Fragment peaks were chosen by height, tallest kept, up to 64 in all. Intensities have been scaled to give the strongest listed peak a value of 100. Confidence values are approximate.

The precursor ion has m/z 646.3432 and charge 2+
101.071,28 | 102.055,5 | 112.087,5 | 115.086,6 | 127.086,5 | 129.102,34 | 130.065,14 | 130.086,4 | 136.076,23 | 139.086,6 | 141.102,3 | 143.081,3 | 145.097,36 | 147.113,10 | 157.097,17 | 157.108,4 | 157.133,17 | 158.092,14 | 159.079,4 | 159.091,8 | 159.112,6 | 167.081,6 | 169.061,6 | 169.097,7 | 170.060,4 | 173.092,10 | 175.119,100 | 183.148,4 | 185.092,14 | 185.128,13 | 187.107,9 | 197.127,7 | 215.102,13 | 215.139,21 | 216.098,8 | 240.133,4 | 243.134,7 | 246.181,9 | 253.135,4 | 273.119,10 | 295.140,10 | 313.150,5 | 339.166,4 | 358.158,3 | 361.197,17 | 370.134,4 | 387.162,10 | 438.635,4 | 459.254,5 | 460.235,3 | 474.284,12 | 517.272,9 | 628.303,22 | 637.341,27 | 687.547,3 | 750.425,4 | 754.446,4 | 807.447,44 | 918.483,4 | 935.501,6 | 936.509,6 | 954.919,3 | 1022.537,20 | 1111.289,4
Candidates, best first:
1) TAPSQGLYLWR (confidence 0.99)
Modified residues: none; Theoretical neutral mass: 1290.6721 Da; Mass error: -0.2 ppm; Explained intensity: 61%; Backbone bonds with an ion: 9 of 10; Species: Priestia megaterium; Neutral mass: 1290.672 Da
Annotated peaks: 101.071 is Imm-Q; 112.087 is Imm-R-NH3; 136.076 is Imm-Y; 141.102 is internal AP-CO; 145.097 is a2; 157.097 is internal PS-CO; 157.108 is y1-H2O; 158.092 is y1-NH3; 159.091 is Imm-W; 167.081 is internal PS-H2O; 169.097 is internal AP; 173.092 is b2; 175.119 is y1; 185.092 is internal PS; 216.098 is internal SQ; 273.119 is internal SQG; 295.140 is internal PSQ-H2O; 313.150 is internal PSQ; 339.166 is b4-H2O; 361.197 is y2; 474.284 is y3; 637.341 is y4; 750.425 is y5; 807.447 is y6; 918.483 is y7-NH3; 935.501 is y7; 936.509 is y7 isotope; 1022.537 is y8

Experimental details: This sample is of Priestia megaterium NBRC 15308 = ATCC 14581 origin. Sample conditions: strain: NBRC 15308 (ATCC 14581). The protease here was trypsin. Recorded on Q Exactive.